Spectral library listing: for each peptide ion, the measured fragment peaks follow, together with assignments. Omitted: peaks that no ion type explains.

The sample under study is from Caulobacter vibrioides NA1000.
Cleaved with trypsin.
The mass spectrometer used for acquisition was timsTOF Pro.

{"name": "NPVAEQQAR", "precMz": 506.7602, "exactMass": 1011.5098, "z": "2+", "peaks": [[294.147,17,"b3-NH3"],[374.215,11,"y3"],[485.244,5,"y4-NH3"],[502.270,27,"y4"],[631.309,27,"y5"],[702.352,100,"y6"],[801.419,32,"y7"],[898.474,29,"y8"]]}
P(correct): 99%

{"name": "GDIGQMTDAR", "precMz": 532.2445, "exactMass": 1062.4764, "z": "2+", "peaks": [[246.154,9,"y2"],[343.164,3,"b4"],[352.160,2,"y6-H2O 2+"],[352.658,2,"y6-NH3 2+"],[361.180,10,"y3"],[419.155,2,"int(MTDA)"],[437.709,2,"y8-NH3 2+"],[454.189,4,"b5-NH3"],[462.230,14,"y4"],[471.217,2,"b5"],[523.238,4,"parent-H2O 2+"],[523.733,4,"parent-NH3 2+"],[575.269,5,"y5-H2O"],[576.245,2,"y5-NH3"],[593.266,61,"y5"],[686.287,3,"b7-NH3"],[704.293,8,"y6-NH3"],[721.327,21,"y6"],[760.338,3,"y7-H2O"],[761.321,8,"y7-NH3"],[778.348,100,"y7"],[800.331,2,"b8-H2O"],[891.442,7,"y8"]]}
P(correct): 99%

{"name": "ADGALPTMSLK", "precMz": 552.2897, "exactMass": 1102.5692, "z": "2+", "peaks": [[244.090,12,"b3"],[287.132,7,"a4"],[315.129,4,"b4"],[338.689,4,"y6 2+"],[357.175,8,"int(DGAL)"],[395.233,5,"y7 2+"],[478.268,4,"y4"],[579.314,5,"y5"],[658.362,5,"y6-H2O"],[676.366,100,"y6"],[789.454,16,"y7"],[860.476,14,"y8"],[917.517,11,"y9"],[1032.539,6,"y10"]]}
P(correct): 99%

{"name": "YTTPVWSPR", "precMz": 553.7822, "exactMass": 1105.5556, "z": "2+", "peaks": [[247.108,4,"b2-H2O"],[348.158,9,"b3-H2O"],[412.733,5,"y7-H2O 2+"],[545.283,20,"y4"],[741.401,100,"y6"],[842.446,31,"y7"],[943.495,5,"y8"]]}
P(correct): 99%